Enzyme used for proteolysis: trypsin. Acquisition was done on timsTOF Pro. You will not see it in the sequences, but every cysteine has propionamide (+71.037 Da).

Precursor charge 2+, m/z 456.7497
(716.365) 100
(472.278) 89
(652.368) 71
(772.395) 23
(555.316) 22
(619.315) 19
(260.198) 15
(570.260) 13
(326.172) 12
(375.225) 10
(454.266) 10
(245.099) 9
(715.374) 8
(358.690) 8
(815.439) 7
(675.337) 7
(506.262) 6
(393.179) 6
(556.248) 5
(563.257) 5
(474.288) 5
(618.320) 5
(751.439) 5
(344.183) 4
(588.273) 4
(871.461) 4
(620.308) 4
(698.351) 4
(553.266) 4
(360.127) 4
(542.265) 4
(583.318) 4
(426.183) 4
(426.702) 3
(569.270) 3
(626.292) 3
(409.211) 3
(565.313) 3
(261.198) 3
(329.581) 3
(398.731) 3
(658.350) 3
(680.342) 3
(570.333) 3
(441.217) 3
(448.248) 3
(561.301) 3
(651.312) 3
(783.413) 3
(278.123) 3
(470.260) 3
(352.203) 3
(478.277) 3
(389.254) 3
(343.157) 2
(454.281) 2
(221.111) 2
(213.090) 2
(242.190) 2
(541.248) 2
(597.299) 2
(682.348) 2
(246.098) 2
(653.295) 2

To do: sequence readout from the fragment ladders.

Precursor (2+) at m/z 456.7497: neutral mass 911.485 Da.

With water plus a proton (19.018) as the starting point, the y ladder from the C-terminus reads:
y2 260.198: +241.180 = possibly K + L/I (order not shown)
y3 375.225: +115.027 = D
y4 472.278: +97.053 = P
y5 619.315: +147.037 = M(+15.99)
y6 716.365: +97.050 = P
y7 815.439: +99.074 = V
From the last y ion to the whole peptide (MH+): 97.05 = P

b series read N-terminus first; origin at a proton (1.007):
b(n) 441.217: +440.210 = unidentified residues
b(n) 653.295: +212.078 = possibly D + P (order not shown)
How far from the last b ion to MH+ minus water? 241.19 = possibly K + L/I (order not shown)

Result: PVPM[+15.9949]PD[241.180], incomplete where a mass is shown.

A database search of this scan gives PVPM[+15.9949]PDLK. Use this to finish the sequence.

LK weighs 241.179, for the gap of 241.180.
The whole peptide comes to 911.479 Da, against 911.485 measured.

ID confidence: high, 98%
Peak identities: 260.198 = y2 | 375.225 = y3 | 472.278 = y4 | 619.315 = y5 | 716.365 = y6 | 358.690 = y6^2+ | 815.439 = y7 | 441.217 = b4 | 653.295 = b6 | 454.266 = y4-H2O | 555.316 = y5-CH4SO | 652.368 = y6-CH4SO | 698.351 = y6-H2O | 751.439 = y7-CH4SO | 213.090 = internal PD | 326.172 = internal PDL | 570.260 = internal PM[+15.9949]PDL